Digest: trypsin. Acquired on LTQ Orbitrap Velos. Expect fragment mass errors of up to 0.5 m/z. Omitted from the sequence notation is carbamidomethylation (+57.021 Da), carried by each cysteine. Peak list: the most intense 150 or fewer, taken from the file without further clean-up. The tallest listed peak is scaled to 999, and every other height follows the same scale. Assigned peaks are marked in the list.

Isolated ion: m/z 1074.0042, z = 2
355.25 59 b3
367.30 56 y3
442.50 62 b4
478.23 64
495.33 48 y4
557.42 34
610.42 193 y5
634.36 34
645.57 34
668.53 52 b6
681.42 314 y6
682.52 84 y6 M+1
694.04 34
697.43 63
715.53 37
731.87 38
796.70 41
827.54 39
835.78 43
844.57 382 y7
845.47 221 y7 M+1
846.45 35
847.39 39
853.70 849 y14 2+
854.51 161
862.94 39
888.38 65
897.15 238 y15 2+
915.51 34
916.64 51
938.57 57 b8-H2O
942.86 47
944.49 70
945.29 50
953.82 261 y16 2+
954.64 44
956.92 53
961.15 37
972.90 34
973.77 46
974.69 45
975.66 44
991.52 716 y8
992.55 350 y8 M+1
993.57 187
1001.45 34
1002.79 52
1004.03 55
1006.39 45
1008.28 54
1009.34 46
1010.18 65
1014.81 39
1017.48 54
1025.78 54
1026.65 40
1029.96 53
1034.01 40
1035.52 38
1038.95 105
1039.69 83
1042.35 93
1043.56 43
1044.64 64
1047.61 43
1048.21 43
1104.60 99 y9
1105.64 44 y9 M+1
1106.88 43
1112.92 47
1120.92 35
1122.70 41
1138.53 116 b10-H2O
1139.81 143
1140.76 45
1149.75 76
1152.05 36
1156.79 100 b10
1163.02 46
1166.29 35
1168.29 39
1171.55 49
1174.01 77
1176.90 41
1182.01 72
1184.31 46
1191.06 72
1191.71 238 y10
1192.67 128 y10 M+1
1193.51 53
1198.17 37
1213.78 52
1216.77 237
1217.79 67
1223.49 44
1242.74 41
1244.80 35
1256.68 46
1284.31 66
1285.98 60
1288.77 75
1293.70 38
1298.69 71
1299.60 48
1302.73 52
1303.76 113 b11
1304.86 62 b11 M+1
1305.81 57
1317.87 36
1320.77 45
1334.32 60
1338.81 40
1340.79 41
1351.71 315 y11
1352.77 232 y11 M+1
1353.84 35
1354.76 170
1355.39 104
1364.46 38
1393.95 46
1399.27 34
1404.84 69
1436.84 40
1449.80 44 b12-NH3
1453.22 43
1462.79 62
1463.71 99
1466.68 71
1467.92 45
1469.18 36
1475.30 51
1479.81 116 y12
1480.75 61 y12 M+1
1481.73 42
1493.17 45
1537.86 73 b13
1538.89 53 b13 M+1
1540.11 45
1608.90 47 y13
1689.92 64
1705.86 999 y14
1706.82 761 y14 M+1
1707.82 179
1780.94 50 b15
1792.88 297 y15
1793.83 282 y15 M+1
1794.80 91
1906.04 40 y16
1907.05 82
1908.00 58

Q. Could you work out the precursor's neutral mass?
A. 2145.994 Da, where the mass equals 2 times (m/z − 1.00728).

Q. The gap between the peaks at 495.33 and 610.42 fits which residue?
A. The distance between the peaks is 115.09, which fits the residue mass of aspartate (D), 115.03.

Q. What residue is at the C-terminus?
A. Residue: lysine (K).

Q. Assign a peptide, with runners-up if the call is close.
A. LQLSPEQCSIFYADQYGK
Certainty: high

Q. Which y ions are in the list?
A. y3, y4, y5, y6, y7, y8, y9, y10, y11, y12, y13, y14, y15 and y16.